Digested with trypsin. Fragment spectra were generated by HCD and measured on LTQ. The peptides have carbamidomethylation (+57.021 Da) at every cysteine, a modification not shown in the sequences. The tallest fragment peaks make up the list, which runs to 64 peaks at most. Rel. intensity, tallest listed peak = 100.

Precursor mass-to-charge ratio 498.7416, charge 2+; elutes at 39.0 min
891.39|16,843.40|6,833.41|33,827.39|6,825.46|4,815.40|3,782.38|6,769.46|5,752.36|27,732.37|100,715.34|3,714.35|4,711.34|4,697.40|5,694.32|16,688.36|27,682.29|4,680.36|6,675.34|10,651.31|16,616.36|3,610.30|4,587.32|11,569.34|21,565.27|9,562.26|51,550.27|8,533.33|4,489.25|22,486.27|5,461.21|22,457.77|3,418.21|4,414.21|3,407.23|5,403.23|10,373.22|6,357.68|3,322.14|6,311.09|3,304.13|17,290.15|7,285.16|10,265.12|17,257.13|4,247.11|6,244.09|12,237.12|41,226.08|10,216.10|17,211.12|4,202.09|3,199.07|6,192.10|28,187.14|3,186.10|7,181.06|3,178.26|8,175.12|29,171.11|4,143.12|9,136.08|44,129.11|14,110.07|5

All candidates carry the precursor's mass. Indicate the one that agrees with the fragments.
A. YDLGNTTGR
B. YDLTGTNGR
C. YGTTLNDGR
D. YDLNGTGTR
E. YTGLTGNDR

Answer E: YTGLTGNDR.

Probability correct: 99%
What each peak is: 136.08 [imm Y]; 143.12 [internal-GL-CO]; 171.11 [internal-GL]; 175.12 [y1]; 237.12 [a2]; 247.11 [b2-H2O]; 265.12 [b2]; 290.15 [y2]; 304.13 [b3-H2O]; 322.14 [b3]; 357.68 [y7-H2O^2]; 461.21 [y4]; 562.26 [y5]; 675.34 [y6]; 714.35 [y7-H2O]; 715.34 [y7-NH3]; 732.37 [y7]; 815.40 [y8-H2O]; 833.41 [y8]
Looks chimeric with: NETTM(+15.99)IDR, 2+, precursor 498.23. Ions: 244.09 [b2]; 403.23 [y3]; 550.27 [y4]; 651.31 [y5]; 752.36 [y6]